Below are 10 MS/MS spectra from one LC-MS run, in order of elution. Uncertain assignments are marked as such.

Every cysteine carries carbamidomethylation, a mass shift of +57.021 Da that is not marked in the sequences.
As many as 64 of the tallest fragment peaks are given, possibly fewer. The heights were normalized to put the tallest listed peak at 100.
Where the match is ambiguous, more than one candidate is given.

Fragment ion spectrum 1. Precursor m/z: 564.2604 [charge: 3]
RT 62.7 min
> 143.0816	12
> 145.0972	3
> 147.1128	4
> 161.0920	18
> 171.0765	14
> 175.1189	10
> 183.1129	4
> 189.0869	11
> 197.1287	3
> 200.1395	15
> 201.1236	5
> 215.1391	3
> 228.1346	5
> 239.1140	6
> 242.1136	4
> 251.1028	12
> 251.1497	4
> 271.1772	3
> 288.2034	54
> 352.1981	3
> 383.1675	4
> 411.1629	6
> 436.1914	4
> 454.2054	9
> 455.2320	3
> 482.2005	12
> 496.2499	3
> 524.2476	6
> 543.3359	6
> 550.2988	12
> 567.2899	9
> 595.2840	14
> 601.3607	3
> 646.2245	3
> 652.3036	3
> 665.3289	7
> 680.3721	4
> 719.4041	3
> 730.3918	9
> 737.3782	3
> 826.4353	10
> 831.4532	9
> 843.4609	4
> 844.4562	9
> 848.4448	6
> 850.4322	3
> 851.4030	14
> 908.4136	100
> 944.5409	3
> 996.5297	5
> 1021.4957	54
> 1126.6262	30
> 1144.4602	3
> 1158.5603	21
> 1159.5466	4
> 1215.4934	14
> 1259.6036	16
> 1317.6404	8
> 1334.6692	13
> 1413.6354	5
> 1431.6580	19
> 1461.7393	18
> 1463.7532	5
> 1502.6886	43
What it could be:
* STAGDTHLGGEDFDLR (confidence 99%)
Mods: none
Formula: C70H107N21O28
Protein: Uncharacterized protein (g.27094, A0A1B6F5Q6)
Location: 220-235
Stretches of unproven order: S1-T2, G4-D5, G9-E11, F13-D14
Peaks accounted for:
| m/z | ion |
|---|---|
| 161.09 | a2 |
| 171.08 | b2-H2O |
| 175.12 | y1 |
| 189.09 | b2 |
| 228.13 | int. LGG |
| 239.11 | int. TH |
| 242.11 | b3-H2O |
| 251.15 | int. HL |
| 271.18 | y2-NH3 |
| 288.20 | y2 |
| 352.20 | int. THL |
| 411.16 | int. GDTH |
| 550.30 | y4 |
| 665.33 | y5 |
| 908.41 | y8 |
| 1021.50 | y9 |
| 1158.56 | y10 |
| 1259.60 | y11 |
| 1413.64 | y13-H2O |
| 1431.66 | y13 |
| 1502.69 | y14 |

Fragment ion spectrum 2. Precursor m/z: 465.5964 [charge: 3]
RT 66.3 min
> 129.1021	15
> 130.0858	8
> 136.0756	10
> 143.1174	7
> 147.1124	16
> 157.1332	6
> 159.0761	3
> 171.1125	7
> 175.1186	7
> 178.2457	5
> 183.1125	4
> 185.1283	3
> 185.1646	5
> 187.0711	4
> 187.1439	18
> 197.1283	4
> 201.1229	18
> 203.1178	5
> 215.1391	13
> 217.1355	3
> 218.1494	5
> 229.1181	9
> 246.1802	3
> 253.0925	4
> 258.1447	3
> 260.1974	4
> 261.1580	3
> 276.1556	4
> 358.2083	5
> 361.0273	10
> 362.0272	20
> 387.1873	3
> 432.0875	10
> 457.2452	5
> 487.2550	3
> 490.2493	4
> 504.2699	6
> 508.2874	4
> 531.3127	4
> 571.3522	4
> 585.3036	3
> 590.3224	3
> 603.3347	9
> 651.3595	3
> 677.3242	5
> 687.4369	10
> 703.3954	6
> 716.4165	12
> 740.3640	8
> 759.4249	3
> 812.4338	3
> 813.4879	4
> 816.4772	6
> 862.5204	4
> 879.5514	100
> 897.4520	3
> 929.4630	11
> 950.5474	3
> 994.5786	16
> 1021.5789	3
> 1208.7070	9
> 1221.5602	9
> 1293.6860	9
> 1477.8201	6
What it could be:
* ADTLDPALLRPGR (confidence 30%)
Peaks accounted for:
| m/z | ion |
|---|---|
| 159.08 | a2 |
| 175.12 | y1 |
| 187.07 | b2 |
| 862.52 | y8-NH3 |
| 879.55 | y8 |
| 994.58 | y9 |
| 1208.71 | y11 |
Further peaks fit a co-eluting peptide: VALVALNSAAHNKPSLVR, 4+, precursor 465.78. Ions: b2 171.11, y5 571.35, y7 813.49, y8 950.55, y14 1477.82

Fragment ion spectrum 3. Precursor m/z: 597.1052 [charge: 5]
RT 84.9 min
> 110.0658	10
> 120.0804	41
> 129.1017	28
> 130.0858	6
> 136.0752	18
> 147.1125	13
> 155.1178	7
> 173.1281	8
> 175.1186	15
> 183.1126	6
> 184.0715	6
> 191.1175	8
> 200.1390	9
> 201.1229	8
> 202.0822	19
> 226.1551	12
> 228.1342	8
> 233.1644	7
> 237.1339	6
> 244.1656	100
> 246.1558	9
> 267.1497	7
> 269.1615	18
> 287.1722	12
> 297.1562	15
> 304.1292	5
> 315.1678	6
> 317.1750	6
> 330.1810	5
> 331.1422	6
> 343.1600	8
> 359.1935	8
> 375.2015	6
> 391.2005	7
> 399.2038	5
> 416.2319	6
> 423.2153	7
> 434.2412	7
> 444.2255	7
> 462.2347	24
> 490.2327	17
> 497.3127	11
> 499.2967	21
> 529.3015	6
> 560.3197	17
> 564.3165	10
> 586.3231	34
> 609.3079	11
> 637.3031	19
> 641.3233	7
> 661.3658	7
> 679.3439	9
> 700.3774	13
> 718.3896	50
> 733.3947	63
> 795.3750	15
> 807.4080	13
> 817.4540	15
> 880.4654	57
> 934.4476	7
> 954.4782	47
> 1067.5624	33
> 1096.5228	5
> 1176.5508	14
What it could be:
* ALNDHHVFLEGTLLKPNMVTAGQSCTK (confidence 60%)
Peaks accounted for:
| m/z | ion |
|---|---|
| 120.08 | immonium F |
| 129.10 | y1-H2O |
| 130.09 | y1-NH3 |
| 147.11 | y1 |
| 934.45 | b8 |
Further peaks fit a co-eluting peptide: GGSLFFGGIDPK, 2+, precursor 597.81. Ions: b3 202.08, y2 244.17, b4 315.17, y3 359.19, b5 462.23, y5 529.30, y6 586.32

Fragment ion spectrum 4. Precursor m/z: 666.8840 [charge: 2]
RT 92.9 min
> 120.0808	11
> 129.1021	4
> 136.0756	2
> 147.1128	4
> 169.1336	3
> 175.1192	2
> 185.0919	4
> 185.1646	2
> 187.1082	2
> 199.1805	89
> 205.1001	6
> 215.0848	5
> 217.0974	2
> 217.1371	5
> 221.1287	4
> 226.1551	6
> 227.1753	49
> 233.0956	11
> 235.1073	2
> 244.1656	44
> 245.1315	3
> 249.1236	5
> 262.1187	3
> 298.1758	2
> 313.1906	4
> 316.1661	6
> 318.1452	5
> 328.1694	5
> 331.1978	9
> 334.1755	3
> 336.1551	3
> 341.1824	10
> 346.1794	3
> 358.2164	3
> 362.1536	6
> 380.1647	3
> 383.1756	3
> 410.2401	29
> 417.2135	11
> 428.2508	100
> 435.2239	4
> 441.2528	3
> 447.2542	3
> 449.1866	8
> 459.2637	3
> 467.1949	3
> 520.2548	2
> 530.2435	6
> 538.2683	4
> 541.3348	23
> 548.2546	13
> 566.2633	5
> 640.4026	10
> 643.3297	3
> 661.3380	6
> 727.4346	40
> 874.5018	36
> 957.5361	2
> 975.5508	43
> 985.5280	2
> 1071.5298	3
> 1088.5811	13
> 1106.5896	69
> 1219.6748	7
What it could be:
* IIMTFSVIPSPK (confidence 99%)
Mods: none
Formula: C63H105N13O16S
Stretches of unproven order: none
Peaks accounted for:
| m/z | ion |
|---|---|
| 120.08 | immonium F |
| 129.10 | y1-H2O |
| 147.11 | y1 |
| 185.09 | int. PS |
| 187.11 | int. SV |
| 199.18 | a2 |
| 205.10 | int. MT-CO |
| 215.08 | int. MT-H2O |
| 217.10 | int. FS-H2O |
| 217.14 | int. IM-CO |
| 221.13 | int. TF-CO |
| 226.16 | y2-H2O |
| 227.18 | b2 |
| 233.10 | int. MT |
| 235.11 | int. FS |
| 244.17 | y2 |
| 245.13 | int. IM |
| 249.12 | int. TF |
| 298.18 | int. IPS |
| 313.19 | y3-H2O |
| 316.17 | int. FSV-H2O |
| 318.15 | int. TFS-H2O |
| 328.17 | int. IMT-H2O |
| 331.20 | y3 |
| 334.18 | int. FSV |
| 336.16 | int. TFS |
| 346.18 | int. IMT |
| 358.22 | b3 |
| 362.15 | int. MTF-H2O |
| 380.16 | int. MTF |
| 410.24 | y4-H2O |
| 428.25 | y4 |
| 435.22 | int. TFSV |
| 441.25 | b4-H2O |
| 459.26 | b4 |
| 467.19 | int. MTFS |
| 541.33 | y5 |
| 640.40 | y6 |
| 727.43 | y7 |
| 874.50 | y8 |
| 957.54 | y9-H2O |
| 975.55 | y9 |
| 1088.58 | y10-H2O |
| 1106.59 | y10 |
| 1219.67 | y11 |

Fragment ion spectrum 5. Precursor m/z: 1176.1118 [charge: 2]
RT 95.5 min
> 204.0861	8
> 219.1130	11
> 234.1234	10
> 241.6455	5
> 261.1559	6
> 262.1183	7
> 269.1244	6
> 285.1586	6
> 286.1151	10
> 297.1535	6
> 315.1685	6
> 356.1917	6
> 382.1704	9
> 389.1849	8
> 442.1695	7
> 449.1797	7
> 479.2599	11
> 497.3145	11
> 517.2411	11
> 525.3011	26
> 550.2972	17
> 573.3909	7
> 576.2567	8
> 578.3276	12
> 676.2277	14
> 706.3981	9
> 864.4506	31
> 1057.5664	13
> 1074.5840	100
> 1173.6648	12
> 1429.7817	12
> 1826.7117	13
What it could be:
* NFYGGNGIVGAQVPLGTGVAFANK (confidence 90%)
Mods: none
Formula: C107H163N29O31
Stretches of unproven order: N1-F2, Y3-V9, G10-Q12, P14-L15, G16-T17, G18-V19, F21-A22, N23-K24
Peaks accounted for:
| m/z | ion |
|---|---|
| 219.11 | int. AF |
| 234.12 | a2 |
| 261.16 | y2 |
| 262.12 | b2 |
| 286.12 | int. GGNG |
| 315.17 | y3-NH3 |
| 356.19 | int. VGAQ |
| 479.26 | y4 |
| 525.30 | int. PLGTGV |
| 550.30 | y5 |
| 578.33 | y12-H2O²⁺ |
| 706.40 | y7 |
| 864.45 | y9 |
| 1057.57 | y11-NH3 |
| 1074.58 | y11 |
| 1173.66 | y12 |
| 1429.78 | y15 |

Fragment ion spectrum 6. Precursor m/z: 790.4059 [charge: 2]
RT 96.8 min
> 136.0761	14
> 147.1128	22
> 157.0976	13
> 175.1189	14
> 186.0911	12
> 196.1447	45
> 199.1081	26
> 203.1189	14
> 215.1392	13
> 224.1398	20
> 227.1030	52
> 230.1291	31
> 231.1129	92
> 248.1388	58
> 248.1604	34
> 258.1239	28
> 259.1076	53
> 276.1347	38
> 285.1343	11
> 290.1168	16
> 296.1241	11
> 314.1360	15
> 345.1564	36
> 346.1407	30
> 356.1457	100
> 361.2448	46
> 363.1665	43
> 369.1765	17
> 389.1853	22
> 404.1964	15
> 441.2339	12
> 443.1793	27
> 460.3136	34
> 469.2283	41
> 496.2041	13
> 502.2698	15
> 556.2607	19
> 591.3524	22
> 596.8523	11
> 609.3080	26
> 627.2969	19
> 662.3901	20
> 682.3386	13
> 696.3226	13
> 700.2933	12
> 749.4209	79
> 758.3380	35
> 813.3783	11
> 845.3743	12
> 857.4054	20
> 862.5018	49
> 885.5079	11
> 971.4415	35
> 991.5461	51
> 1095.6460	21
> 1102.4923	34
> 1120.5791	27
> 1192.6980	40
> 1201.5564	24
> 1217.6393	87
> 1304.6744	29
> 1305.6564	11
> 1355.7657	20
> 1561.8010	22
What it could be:
* QFSPEEISAMVLTK (confidence 99%)
Mods: none
Formula: C70H114N16O23S
Protein: Uncharacterized protein (g.27094, A0A1B6F5Q6)
Location: 112-125
Stretches of unproven order: Q1-F2
Peaks accounted for:
| m/z | ion |
|---|---|
| 147.11 | y1 |
| 199.11 | int. PE-CO |
| 215.14 | int. LT |
| 227.10 | int. PE |
| 248.14 | a2 |
| 248.16 | y2 |
| 258.12 | b2-H2O |
| 259.11 | b2-NH3 |
| 276.13 | b2 |
| 290.12 | int. SAM |
| 296.12 | int. SPE-H2O |
| 314.14 | int. SPE |
| 345.16 | b3-H2O |
| 346.14 | b3-NH3 |
| 356.15 | int. PEE |
| 361.24 | y3 |
| 363.17 | b3 |
| 389.19 | int. SAMV |
| 443.18 | int. SPEE |
| 460.31 | y4 |
| 469.23 | int. PEEI |
| 556.26 | int. PEEIS |
| 591.35 | y5 |
| 627.30 | int. PEEISA |
| 662.39 | y6 |
| 700.29 | b6-H2O |
| 749.42 | y7 |
| 813.38 | b7-H2O |
| 862.50 | y8 |
| 971.44 | b9-H2O |
| 991.55 | y9 |
| 1102.49 | b10-H2O |
| 1120.58 | y10 |
| 1201.56 | b11-H2O |
| 1217.64 | y11 |
| 1304.67 | y12 |

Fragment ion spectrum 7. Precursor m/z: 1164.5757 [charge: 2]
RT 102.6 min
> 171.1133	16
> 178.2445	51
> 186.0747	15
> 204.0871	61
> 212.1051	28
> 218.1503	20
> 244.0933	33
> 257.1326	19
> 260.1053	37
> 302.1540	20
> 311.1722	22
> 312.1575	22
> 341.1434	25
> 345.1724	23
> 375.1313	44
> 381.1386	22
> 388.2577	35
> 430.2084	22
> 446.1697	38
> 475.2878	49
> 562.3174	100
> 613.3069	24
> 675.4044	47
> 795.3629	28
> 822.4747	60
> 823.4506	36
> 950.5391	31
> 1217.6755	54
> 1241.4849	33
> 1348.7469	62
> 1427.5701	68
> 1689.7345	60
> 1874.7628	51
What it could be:
* VAMQDATAQM(+15.99)AMLQFISSGLAK (confidence 45%)
* VAMQDATAQMAM(+15.99)LQFISSGLAK (confidence 45%)
These differ only in where the modification sits.
Protein: Aconitase/3-isopropylmalate dehydratase large subunit alpha/beta/alpha domain-containing protein (g.37027, A0A1B6EQJ4)
Location: 84-105
Peaks accounted for for the first candidate:
| m/z | ion |
|---|---|
| 171.11 | b2 |
| 218.15 | y2 |
| 302.15 | b3 |
| 375.13 | int. MQD |
| 388.26 | y4 |
| 430.21 | b4 |
| 446.17 | int. AMQD |
| 475.29 | y5 |
| 562.32 | y6 |
| 675.40 | y7 |
| 822.47 | y8 |
| 950.54 | y9 |

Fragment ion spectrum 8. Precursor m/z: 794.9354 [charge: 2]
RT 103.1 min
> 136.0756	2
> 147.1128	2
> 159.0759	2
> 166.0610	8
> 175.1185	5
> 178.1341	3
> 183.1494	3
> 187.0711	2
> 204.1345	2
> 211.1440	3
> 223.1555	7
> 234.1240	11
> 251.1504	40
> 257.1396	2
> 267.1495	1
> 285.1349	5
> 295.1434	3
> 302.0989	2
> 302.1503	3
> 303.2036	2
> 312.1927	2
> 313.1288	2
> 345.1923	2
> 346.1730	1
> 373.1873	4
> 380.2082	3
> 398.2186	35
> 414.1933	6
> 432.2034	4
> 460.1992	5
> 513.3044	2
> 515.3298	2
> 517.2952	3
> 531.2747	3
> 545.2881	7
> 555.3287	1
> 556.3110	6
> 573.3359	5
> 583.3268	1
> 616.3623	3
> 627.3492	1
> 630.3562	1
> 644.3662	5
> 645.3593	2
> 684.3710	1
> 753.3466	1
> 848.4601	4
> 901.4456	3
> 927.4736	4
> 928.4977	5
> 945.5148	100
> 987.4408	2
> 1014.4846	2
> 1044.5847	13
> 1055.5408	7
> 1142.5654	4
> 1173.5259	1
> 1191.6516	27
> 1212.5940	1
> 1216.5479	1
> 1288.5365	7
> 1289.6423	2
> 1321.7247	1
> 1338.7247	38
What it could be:
* LHFFVPGFAPLTSR (confidence 99%)
Mods: none
Formula: C78H113N19O17
Protein: Tubulin beta chain (g.28965, A0A1B6FQ04)
Location: 263-276
Stretches of unproven order: L1-H2, V5-P6, G7-A9, P10-S13
Peaks accounted for:
| m/z | ion |
|---|---|
| 175.12 | y1 |
| 183.15 | int. PL-CO |
| 211.14 | int. PL |
| 223.16 | a2 |
| 251.15 | b2 |
| 257.14 | int. HF-CO |
| 267.15 | int. FF-CO |
| 285.13 | int. HF |
| 295.14 | int. FF |
| 302.15 | int. PGF |
| 312.19 | int. PLT |
| 345.19 | y3-H2O |
| 346.17 | y3-NH3 |
| 373.19 | int. PGFA |
| 380.21 | b3-H2O |
| 398.22 | b3 |
| 432.20 | int. HFF |
| 517.30 | a4 |
| 531.27 | int. HFFV |
| 545.29 | b4 |
| 555.33 | y5-H2O |
| 556.31 | y5-NH3 |
| 573.34 | y5 |
| 583.33 | int. PGFAPL |
| 627.35 | y6-NH3 |
| 848.46 | y8 |
| 928.50 | y9-NH3 |
| 1044.58 | y10 |
| 1191.65 | y11 |
| 1338.72 | y12 |

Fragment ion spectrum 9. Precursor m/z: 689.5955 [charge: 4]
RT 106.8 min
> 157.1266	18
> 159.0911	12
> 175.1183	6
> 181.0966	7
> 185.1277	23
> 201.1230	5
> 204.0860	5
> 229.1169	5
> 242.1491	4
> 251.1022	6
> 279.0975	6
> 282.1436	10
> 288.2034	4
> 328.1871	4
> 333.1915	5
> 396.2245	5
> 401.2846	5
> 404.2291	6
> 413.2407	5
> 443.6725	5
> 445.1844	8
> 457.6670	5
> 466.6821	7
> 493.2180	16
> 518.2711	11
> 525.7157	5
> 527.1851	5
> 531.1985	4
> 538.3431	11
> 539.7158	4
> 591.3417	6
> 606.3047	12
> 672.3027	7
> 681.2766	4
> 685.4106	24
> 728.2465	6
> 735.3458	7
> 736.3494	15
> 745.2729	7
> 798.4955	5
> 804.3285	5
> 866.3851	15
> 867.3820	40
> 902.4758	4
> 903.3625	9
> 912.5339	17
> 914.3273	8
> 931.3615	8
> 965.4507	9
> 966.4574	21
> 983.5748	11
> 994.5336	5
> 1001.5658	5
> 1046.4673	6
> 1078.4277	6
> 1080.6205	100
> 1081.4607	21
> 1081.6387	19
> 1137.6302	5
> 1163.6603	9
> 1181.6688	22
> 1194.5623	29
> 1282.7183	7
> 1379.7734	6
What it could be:
* QM(+15.99)HM(+15.99)ANWFIANPTTPANLFHILR (confidence 99%)
Mods: oxidation on M2 and oxidation on M4
Formula: C125H187N35O32S2
Stretches of unproven order: Q1-N6, I9-N11
Peaks accounted for:
| m/z | ion |
|---|---|
| 159.09 | immonium W |
| 175.12 | y1 |
| 185.13 | int. IA |
| 288.20 | y2 |
| 396.22 | int. IANP |
| 401.28 | y3 |
| 457.67 | b7-NH3²⁺ |
| 518.27 | int. WFIA |
| 531.20 | b8-NH3²⁺ |
| 538.34 | y4 |
| 539.72 | b8²⁺ |
| 591.34 | y10²⁺ |
| 681.28 | b6-CH4SO |
| 685.41 | y5 |
| 728.25 | b6-NH3 |
| 745.27 | b6 |
| 798.50 | y6 |
| 903.36 | a7 |
| 912.53 | y7 |
| 914.33 | b7-NH3 |
| 931.36 | b7 |
| 983.57 | y8 |
| 1078.43 | b8 |
| 1080.62 | y9 |
| 1163.66 | y10-H2O |
| 1181.67 | y10 |
| 1282.72 | y11 |
| 1379.77 | y12 |

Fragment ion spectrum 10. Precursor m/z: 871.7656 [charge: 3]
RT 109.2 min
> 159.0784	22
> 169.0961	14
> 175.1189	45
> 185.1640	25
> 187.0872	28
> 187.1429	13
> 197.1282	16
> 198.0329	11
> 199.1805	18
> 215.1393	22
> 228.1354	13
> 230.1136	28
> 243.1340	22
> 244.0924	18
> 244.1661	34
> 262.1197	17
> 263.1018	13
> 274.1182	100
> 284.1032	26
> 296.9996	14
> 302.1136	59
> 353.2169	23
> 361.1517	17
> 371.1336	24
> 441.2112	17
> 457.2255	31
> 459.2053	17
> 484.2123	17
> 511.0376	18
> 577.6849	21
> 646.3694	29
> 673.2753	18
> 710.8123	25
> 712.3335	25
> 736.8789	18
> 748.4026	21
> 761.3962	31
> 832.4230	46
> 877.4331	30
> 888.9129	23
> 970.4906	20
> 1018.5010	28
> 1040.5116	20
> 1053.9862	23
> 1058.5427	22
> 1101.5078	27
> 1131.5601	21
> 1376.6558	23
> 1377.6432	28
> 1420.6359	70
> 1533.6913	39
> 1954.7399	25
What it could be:
* IENQQGIDNLDEIIDAADGIMVAR (confidence 90%)
Mods: none
Formula: C109H181N31O41S
Stretches of unproven order: I1-E2, N3-I14, D15-A16, G19-A23
Peaks accounted for:
| m/z | ion |
|---|---|
| 175.12 | y1 |
| 215.14 | a2 |
| 243.13 | b2 |
| 646.37 | y6 |
| 761.40 | y7 |
| 832.42 | y8 |
| 1018.50 | y10 |

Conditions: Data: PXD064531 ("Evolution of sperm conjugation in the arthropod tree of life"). Experimental condition: organism: Cuerna striata; material: spermatostyles (pooled from several males); extract: SDS-PAGE gel slice, in-gel tryptic digest; fraction: gel slice 2. Protease used: trypsin. Mass spectrometer used: Orbitrap Fusion Lumos.